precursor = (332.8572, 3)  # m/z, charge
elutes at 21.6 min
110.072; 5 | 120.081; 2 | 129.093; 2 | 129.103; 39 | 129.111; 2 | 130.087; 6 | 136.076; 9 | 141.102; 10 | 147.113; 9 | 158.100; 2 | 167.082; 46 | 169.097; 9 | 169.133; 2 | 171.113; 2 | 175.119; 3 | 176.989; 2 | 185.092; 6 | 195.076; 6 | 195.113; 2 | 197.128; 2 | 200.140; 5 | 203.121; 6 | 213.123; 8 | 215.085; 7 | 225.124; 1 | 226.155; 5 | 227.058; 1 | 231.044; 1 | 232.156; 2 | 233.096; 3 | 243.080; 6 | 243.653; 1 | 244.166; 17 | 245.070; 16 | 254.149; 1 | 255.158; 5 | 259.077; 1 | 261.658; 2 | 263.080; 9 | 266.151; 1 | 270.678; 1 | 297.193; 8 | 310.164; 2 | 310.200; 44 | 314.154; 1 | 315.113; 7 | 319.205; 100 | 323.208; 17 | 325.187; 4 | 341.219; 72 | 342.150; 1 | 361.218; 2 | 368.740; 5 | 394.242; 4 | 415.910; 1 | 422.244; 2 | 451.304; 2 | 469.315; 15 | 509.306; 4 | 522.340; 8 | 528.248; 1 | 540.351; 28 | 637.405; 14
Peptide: EMVPAKPPK, probability 0.99
Formula: C45H77N11O12S
Mass error: +2.4 ppm
Backbone bonds with an ion: 7 of 8
From protein: 2-hydroxyacyl-CoA lyase 2 (ILVBL, A1L0T0)
Taxon: Homo sapiens
Measured neutral mass: 995.550 Da
Assignments: 129.103 (y1-H2O); 130.087 (y1-NH3); 141.102 (int(PA-CO)); 147.113 (y1); 169.097 (int(PA)); 169.133 (int(VP-CO)); 171.113 (y3^2+); 195.113 (int(PP)); 197.128 (int(VP)); 200.140 (int(AK)); 226.155 (y2-H2O); 233.096 (a2); 243.080 (b2-H2O); 244.166 (y2); 270.678 (y5^2+); 297.193 (int(PAK)); 319.205 (y6^2+); 323.208 (y3-H2O); 341.219 (y3); 342.150 (b3-H2O); 368.740 (y7^2+); 394.242 (int(PAKP)); 451.304 (y4-H2O); 469.315 (y4); 528.248 (b5); 540.351 (y5); 637.405 (y6)

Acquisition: The sample was taken from Homo sapiens. Proteins were cut into peptides with trypsin. Fragmentation method: HCD.